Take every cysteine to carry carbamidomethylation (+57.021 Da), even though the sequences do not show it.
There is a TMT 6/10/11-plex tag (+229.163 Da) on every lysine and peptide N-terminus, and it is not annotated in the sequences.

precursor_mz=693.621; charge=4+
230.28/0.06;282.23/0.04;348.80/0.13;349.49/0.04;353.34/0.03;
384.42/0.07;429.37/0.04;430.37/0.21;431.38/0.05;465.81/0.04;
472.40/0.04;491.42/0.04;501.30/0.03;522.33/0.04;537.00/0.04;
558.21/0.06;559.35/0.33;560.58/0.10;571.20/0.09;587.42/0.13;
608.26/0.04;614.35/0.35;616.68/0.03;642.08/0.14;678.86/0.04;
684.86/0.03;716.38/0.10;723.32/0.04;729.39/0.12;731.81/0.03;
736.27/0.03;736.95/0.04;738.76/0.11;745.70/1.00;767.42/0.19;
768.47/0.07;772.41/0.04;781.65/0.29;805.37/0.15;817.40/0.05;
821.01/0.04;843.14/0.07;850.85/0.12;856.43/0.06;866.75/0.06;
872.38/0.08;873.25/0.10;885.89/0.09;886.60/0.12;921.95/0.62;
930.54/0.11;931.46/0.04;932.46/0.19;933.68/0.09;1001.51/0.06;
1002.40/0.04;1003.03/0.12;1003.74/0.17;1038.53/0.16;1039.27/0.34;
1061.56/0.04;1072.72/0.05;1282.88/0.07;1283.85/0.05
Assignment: LEDETDEAKPLAAYAHEALAR (near certain, 99%)
Mods: only the fixed ones | Chemical formula: C116[13C]8H197N29[15N]2O40 | Calculated monoisotopic mass: 2770.4543 Da | Explained intensity: 72% | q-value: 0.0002 | Order taken from the database: L1-E2, A8-K9, P10-L11, L19-R21
Marked peaks:
y6++: 348.80
y7++: 384.42
y4: 430.37
y4 iso1: 431.38
y8++: 465.81
b2: 472.40
y9++: 501.30
y10++: 537.00
y5: 559.35
y14+++: 571.20
b3: 587.42
y15+++: 614.35
y12++: 642.08
b4: 716.38
y18+++: 729.39
b16+++: 738.76
b9++: 745.70
y7: 767.42
y7 iso1: 768.47
b17+++: 781.65
b18+++: 805.37
b5: 817.40
b11++: 850.85
b12++: 885.89
b13++: 921.95
y8: 930.54
y8 iso1: 931.46
b6: 932.46
y9: 1001.51
y9 iso1: 1002.40
b14++: 1003.03
b15++: 1038.53
b7: 1061.56
y10: 1072.72

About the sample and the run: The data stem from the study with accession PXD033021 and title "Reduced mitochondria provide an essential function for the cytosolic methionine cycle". Organism of origin: Paratrimastix pyriformis. Sample conditions: material: cells; tmt channels: differential centrifugation subcellular fractions (LOPIT). Digestion enzyme: trypsin. Fragmentation by CID; spectra measured on Orbitrap Fusion. Fragments were measured at unit resolution, so match them within 0.5 m/z.